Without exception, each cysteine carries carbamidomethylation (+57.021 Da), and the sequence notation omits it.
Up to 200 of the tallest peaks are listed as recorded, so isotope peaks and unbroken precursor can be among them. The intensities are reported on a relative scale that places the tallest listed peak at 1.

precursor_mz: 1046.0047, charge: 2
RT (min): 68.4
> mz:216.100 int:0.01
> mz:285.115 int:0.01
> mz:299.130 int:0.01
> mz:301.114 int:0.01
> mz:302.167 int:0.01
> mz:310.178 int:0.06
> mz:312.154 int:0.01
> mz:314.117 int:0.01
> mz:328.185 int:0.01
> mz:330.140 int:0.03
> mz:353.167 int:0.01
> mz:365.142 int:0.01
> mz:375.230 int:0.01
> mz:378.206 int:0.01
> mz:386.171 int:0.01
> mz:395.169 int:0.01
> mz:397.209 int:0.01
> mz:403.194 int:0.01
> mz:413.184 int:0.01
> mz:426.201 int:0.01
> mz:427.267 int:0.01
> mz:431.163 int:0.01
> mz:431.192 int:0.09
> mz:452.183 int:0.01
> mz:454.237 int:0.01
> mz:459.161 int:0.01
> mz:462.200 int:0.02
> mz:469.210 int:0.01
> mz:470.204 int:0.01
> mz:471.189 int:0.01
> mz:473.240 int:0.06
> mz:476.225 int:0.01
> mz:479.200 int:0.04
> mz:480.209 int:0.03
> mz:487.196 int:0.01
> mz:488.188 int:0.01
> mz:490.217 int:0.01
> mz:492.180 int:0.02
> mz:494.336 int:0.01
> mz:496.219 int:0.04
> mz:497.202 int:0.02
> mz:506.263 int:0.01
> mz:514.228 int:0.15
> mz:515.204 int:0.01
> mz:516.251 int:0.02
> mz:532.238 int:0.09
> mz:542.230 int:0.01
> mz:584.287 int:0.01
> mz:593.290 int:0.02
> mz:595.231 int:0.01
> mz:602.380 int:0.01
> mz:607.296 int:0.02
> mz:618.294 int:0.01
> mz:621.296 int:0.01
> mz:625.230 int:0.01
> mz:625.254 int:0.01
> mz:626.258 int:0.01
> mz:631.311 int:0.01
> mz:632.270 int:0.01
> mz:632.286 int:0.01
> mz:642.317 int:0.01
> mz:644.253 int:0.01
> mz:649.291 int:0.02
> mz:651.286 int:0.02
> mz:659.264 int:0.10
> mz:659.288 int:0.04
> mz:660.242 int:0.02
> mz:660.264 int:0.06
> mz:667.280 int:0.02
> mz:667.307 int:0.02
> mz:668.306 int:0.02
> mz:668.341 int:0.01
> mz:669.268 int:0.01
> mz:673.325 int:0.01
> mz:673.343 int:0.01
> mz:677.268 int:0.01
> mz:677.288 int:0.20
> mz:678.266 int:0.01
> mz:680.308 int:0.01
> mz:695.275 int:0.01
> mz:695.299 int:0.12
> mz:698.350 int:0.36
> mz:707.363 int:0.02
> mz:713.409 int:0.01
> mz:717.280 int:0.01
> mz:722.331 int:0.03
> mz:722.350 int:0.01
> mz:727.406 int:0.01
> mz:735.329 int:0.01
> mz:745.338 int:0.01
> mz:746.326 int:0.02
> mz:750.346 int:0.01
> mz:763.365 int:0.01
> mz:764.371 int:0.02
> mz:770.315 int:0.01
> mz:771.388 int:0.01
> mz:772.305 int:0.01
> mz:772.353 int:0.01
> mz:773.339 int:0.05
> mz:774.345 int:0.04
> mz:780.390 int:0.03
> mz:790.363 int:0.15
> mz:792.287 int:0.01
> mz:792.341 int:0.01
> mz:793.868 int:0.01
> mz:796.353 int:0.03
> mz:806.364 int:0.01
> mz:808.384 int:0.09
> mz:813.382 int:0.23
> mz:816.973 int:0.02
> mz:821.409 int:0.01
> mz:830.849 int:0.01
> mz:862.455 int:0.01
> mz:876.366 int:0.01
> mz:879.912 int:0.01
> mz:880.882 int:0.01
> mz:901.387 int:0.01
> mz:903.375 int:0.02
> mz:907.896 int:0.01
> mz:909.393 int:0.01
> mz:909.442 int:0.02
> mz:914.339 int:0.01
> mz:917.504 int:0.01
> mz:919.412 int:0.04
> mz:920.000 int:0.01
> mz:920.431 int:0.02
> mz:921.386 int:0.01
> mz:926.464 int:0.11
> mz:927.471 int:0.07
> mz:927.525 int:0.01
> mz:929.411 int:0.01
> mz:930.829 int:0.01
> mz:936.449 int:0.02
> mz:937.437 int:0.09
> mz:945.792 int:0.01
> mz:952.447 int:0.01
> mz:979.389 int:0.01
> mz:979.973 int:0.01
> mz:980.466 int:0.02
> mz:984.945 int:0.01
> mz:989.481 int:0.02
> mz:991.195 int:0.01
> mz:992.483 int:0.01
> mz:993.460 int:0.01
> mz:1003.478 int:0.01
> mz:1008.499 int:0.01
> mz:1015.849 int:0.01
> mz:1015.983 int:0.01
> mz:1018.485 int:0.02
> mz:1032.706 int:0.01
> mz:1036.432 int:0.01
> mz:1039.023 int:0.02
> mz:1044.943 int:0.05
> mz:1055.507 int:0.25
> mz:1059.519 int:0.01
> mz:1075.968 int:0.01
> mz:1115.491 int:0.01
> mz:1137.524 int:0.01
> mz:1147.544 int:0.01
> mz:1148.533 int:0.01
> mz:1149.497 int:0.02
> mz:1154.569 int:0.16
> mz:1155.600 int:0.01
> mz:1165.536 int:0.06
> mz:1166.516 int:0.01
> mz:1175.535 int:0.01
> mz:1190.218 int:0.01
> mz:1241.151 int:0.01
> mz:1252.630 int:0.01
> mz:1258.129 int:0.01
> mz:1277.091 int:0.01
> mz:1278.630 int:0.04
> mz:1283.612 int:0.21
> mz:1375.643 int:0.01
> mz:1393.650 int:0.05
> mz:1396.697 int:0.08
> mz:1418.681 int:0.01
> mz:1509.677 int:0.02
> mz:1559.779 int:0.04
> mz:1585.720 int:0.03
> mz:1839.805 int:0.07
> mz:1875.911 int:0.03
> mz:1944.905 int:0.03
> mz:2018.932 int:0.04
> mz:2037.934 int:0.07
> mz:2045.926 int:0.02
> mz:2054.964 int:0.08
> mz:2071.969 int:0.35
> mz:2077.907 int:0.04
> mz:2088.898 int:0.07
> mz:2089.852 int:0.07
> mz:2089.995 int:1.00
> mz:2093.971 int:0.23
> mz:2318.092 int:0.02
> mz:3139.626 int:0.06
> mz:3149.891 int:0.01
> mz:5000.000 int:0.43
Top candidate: SKNTTYLEVEIDPQYYK
Confidence: highly likely
Modified residues: none; Explained intensity: 24%; Cleavages seen: 12 of 16; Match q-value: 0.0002
Peak identities: {"310.178": "y2", "473.240": "y3", "698.350": "y5", "813.382": "y6", "926.464": "y7", "1055.507": "y8", "1154.569": "y9", "1283.612": "y10", "642.317": "y10^2", "1396.697": "y11", "1559.779": "y12", "780.390": "y12^2", "1875.911": "y15", "1944.905": "b16", "796.353": "y6-NH3", "909.442": "y7-NH3", "771.388": "y12-H2O^2", "920.431": "b8-NH3", "1147.544": "b10-H2O", "1148.533": "b10-NH3", "631.311": "b11-NH3^2", "378.206": "int TYL", "480.209": "int NTTY", "927.471": "y7+i"}

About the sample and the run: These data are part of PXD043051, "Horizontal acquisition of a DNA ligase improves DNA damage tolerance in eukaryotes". The sample comes from Adineta vaga. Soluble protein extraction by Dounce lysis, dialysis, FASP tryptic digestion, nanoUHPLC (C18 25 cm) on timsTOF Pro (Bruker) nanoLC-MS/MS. Experimental condition: material: whole animal soluble protein extract. Protease: trypsin. Acquired on timsTOF Pro.